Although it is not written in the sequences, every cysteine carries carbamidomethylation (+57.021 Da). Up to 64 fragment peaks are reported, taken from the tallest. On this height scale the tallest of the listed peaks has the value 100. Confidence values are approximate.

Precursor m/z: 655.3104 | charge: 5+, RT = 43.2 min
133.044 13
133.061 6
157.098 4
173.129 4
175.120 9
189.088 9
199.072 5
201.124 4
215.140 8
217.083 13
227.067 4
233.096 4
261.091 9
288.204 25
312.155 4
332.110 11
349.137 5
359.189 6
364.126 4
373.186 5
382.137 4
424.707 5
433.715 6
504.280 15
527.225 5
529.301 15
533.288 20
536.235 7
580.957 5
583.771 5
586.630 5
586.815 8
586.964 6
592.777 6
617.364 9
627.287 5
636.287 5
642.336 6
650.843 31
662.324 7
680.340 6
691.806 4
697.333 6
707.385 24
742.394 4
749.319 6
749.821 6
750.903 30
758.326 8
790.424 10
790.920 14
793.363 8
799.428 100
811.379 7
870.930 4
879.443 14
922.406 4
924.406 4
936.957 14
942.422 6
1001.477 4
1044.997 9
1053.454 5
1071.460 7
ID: EDHKGLMMELSEDCPSIQDRFHLSEIR, probability 0.99
Modifications: only the fixed ones
Theoretical neutral mass: 3271.5060 Da
Precursor mass error: +2.9 ppm
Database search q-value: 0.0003
Organism: Homo sapiens
Observed mass: 3271.516 Da
Stretches of unproven order: E1-H3, K4-L6, R20-H22, S24-E25
Peaks accounted for:
133.044 13 imm C(cam)
133.061 6 ?
157.098 4 ?
173.129 4 internal LS-CO
175.120 9 y(1)
189.088 9 ?
199.072 5 ?
201.124 4 internal LS
215.140 8 ?
217.083 13 a(2)
227.067 4 b(2)-H2O
233.096 4 internal ME-CO
261.091 9 internal ME
288.204 25 y(2)
312.155 4 ?
332.110 11 internal SED
349.137 5 ?
359.189 6 ?
364.126 4 b(3)-H2O
373.186 5 ?
382.137 4 b(3)
424.707 5 ?
433.715 6 ?
504.280 15 y(4)
527.225 5 b(9)-H2O++
529.301 15 y(8)++
533.288 20 y(13)+++
536.235 7 b(9)++
580.957 5 ?
583.771 5 b(10)-H2O++
586.630 5 y(14)+++
586.815 8 y(9)++
586.964 6 y(14)+++ 13C
592.777 6 b(10)++
617.364 9 y(5)
627.287 5 b(11)-H2O++
636.287 5 b(11)++
642.336 6 ?
650.843 31 y(10)++
662.324 7 b(6)-H2O
680.340 6 b(6)
691.806 4 b(12)-H2O++
697.333 6 ?
707.385 24 y(11)++
742.394 4 y(12)-NH3++
749.319 6 b(13)-H2O++
749.821 6 b(13)-NH3++
750.903 30 y(12)++
758.326 8 b(13)++
790.424 10 y(13)-H2O++
790.920 14 y(13)-NH3++
793.363 8 b(7)-H2O
799.428 100 y(13)++
811.379 7 b(7)
870.930 4 y(14)-NH3++
879.443 14 y(14)++
922.406 4 ?
924.406 4 b(8)-H2O
936.957 14 y(15)++
942.422 6 b(8)
1001.477 4 y(16)++
1044.997 9 y(17)++
1053.454 5 b(9)-H2O
1071.460 7 b(9)

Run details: Sampled organism(s): Homo sapiens. Sample conditions: material: lens fiber cells; extract: urea-insoluble fraction; lens region: inner nucleus. Cleaved with trypsin. For these measurements the instrument was Q Exactive and fragmentation was done by HCD.